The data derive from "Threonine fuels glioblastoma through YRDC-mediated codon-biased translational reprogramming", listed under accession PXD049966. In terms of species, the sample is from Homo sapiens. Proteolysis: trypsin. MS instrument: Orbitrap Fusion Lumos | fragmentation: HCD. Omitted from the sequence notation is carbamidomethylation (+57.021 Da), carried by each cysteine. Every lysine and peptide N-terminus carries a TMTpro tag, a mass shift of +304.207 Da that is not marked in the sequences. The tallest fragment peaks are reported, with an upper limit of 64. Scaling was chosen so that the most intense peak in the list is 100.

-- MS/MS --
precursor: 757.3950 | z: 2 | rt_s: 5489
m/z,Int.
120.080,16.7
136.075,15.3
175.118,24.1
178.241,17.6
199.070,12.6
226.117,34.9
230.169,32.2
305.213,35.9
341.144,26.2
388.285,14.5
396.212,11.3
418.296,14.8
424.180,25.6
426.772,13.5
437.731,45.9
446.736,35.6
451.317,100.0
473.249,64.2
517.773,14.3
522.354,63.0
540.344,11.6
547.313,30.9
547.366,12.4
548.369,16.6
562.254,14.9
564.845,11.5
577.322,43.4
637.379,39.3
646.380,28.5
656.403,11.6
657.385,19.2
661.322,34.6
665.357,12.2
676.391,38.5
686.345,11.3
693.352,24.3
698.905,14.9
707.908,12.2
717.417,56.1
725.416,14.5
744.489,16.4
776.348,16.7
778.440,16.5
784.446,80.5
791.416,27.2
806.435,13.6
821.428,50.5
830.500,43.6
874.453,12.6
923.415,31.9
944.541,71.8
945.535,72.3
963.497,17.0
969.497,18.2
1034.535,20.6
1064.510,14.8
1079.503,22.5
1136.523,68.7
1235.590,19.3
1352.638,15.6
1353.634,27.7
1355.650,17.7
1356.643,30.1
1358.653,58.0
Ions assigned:
175.118 → y1 +R
821.428 → y6
693.352 → b3 +CLD
806.435 → b4 +L
969.497 → b5 +Y
665.357 → a3
778.440 → a4
136.075 → immonium Y
305.213 → intact tag
Likeliest peptide: CLDLYLCPR
Probability correct: 85%
Mods: only the fixed ones
Molecular formula: C60[13C]7H109N15[15N]2O18S2
Mass error: +0.1 ppm
Bond coverage: 4 of 8
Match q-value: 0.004
Protein: Ribosome biogenesis protein BOP1 (BOP1, Q14137)
Residues: 367-375
Protein's organism: Homo sapiens
Precursor neutral mass: 1512.775 Da
Order not fixed by the main ion series: C1-D3, L6-P8